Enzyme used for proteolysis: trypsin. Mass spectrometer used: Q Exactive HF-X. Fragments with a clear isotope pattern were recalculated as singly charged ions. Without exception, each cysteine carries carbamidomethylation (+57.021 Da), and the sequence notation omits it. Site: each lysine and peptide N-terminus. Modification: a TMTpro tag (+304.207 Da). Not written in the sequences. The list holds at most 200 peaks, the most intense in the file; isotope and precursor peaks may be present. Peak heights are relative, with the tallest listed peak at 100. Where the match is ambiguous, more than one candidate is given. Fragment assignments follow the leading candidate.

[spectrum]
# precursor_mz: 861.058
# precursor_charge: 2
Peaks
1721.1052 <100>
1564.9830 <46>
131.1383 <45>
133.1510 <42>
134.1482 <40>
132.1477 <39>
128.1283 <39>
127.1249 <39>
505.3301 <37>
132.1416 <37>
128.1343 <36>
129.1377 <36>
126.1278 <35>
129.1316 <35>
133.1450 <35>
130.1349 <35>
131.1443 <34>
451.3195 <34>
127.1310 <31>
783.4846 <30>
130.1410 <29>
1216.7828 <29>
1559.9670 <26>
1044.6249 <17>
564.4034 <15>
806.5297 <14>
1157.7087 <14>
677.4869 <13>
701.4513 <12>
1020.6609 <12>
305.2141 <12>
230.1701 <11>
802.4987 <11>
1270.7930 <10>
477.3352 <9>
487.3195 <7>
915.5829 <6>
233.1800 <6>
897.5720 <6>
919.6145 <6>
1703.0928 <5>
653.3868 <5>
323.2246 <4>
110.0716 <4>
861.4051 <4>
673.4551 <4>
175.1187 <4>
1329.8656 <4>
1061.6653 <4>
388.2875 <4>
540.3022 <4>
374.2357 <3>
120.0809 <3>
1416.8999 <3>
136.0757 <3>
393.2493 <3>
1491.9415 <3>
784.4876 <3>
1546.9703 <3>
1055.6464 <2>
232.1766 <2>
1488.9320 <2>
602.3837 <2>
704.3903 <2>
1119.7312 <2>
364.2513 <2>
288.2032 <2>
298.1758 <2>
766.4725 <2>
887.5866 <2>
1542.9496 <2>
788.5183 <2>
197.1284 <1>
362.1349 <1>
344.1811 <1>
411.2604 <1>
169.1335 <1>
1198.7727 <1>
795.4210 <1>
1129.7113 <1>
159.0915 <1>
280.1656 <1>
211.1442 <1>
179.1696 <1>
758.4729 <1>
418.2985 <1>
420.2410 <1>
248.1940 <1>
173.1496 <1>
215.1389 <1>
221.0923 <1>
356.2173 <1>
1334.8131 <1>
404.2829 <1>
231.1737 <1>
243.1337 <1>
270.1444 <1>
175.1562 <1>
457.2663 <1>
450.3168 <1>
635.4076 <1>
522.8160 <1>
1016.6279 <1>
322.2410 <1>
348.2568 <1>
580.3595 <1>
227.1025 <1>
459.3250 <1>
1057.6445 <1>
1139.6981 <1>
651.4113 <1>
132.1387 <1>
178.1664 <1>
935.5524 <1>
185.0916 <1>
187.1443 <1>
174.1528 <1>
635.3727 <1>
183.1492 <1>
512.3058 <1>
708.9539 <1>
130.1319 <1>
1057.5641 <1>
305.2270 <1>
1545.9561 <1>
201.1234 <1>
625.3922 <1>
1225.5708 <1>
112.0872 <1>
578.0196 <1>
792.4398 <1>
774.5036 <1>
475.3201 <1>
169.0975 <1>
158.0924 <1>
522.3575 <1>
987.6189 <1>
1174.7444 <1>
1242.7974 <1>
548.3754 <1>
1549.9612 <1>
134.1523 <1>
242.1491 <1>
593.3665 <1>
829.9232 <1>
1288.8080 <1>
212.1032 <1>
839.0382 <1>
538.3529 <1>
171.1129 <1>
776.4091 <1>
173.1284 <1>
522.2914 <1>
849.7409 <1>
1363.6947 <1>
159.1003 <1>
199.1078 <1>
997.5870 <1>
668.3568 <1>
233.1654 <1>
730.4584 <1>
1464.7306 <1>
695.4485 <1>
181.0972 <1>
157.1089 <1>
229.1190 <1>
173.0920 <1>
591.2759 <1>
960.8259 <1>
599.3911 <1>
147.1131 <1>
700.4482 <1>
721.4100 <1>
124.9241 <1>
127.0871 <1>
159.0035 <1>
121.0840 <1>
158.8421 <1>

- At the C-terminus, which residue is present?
  Lysine, i.e. K.

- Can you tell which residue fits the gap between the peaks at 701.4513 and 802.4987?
  The gap equals 101.0474 and corresponds to threonine (T), which has a residue mass of 101.0477.

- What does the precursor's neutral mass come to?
  Mass (neutral) 1720.101 Da, computed as (m/z − 1.00728) × 2.

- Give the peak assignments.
  126.1278 reporter, 127.1249 reporter, 127.1310 reporter, 128.1283 reporter, 128.1343 reporter, 129.1316 reporter, 129.1377 reporter, 130.1319 reporter, 130.1349 reporter, 130.1410 reporter, 131.1383 reporter, 131.1443 reporter, 132.1387 reporter, 132.1416 reporter, 132.1477 reporter, 133.1450 reporter, 133.1510 reporter, 134.1482 reporter, 134.1523 reporter, 169.1335 int PV-CO, 173.1284 int VT-CO, 183.1492 int LP-CO, 187.1443 int TI-CO, 197.1284 int PV, 201.1234 int VT, 211.1442 int LP, 215.1389 int TI, 243.1337 int IE, 280.1656 int PVT-H2O, 298.1758 int PVT, 305.2141 tag ion, 344.1811 int TIE, 356.2173 int IEL, 364.2513 a1+, 411.2604 int LPVT, 451.3195 y1+, 457.2663 int TIEL, 477.3352 a2+, 487.3195 b2-H2O+, 505.3301 b2+, 540.3022 int PVTIE, 564.4034 y2+, 602.3837 b3+, 653.3868 int PVTIEL, 673.4551 a4+, 677.4869 y3+, 701.4513 b4+, 774.5036 a5+, 788.5183 y4-H2O+, 802.4987 b5+, 806.5297 y4+, 887.5866 a6+, 897.5720 b6-H2O+, 915.5829 b6+, 919.6145 y5+, 1016.6279 a7+, 1020.6609 y6+, 1044.6249 b7+, 1119.7312 y7+, 1129.7113 a8+, 1139.6981 b8-H2O+, 1157.7087 b8+, 1198.7727 y8-H2O+, 1216.7828 y8+, 1242.7974 a9+, 1270.7930 b9+, 1329.8656 y9+, 1721.1052 prec+

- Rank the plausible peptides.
  SLPVTIELLK
Confidence in the match: almost certain